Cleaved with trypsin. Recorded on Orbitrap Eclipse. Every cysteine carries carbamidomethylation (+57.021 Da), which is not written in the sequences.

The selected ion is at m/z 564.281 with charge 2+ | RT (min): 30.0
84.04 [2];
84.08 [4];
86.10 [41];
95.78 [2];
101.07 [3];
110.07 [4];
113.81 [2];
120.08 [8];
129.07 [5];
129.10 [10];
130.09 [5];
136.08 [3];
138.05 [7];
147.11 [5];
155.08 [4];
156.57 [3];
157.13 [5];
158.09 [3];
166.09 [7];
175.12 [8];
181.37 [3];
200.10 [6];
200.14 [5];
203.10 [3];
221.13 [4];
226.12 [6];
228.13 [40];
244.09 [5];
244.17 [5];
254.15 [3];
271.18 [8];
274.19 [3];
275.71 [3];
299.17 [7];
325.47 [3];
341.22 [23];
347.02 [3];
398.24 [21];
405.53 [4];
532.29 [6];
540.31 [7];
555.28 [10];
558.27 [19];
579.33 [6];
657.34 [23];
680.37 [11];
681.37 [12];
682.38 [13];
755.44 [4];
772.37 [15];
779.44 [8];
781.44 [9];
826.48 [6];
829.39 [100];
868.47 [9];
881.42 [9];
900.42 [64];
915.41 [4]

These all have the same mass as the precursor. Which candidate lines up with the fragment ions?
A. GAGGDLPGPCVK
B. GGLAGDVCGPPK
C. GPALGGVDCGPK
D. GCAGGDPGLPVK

Final answer: B, GGLAGDVCGPPK. b and y ions with a match: 3 for A, 11 for B, 4 for C and 1 for D.

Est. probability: 99%
Marked peaks:
m/z 829.39: y(8)
m/z 900.42: y(9)
m/z 86.10: immonium L/I
m/z 228.13: b(3)
m/z 341.22: y(3)
m/z 657.34: y(6)
m/z 398.24: y(4)
m/z 558.27: y(5)
m/z 772.37: y(7)
m/z 129.10: y(1)-18
m/z 271.18: a(4)
m/z 299.17: b(4)
m/z 244.17: y(2)
m/z 147.11: y(1)
m/z 200.14: a(3)
m/z 129.07: int(AG)
m/z 130.09: y(1)-17
m/z 244.09: int(AGD)
m/z 84.08: immonium K-17
m/z 155.08: int(GP)
m/z 101.07: int(AG-28)